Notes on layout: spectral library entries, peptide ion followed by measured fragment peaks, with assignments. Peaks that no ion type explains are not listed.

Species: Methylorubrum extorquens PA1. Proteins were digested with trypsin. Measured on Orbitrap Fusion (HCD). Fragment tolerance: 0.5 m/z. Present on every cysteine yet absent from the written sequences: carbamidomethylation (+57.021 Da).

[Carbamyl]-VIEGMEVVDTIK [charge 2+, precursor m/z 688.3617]
115.20 <397> [a1] 143.16 <556> [b1] 147.10 <145> [y1] 256.08 <652> [b2]
361.16 <183> [y3] 362.33 <52> [y3 13C] 385.10 <277> [b3] 442.18 <456> [b4]
476.35 <447> [y4] 573.29 <104> [b5] 575.36 <398> [y5] 576.35 <74> [y5 13C]
674.48 <374> [y6] 675.51 <99> [y6 13C] 702.26 <90> [b6] 785.54 <52> [y7-H2O]
803.53 <351> [y7] 804.59 <111> [y7 13C] 934.60 <140> [y8] 991.59 <999> [y9]
992.55 <315> [y9 13C] 1102.60 <105> [y10-H2O] 1120.60 <472> [y10] 1121.54 <182> [y10 13C]
1233.69 <61> [y11]
Chance of being right: 90%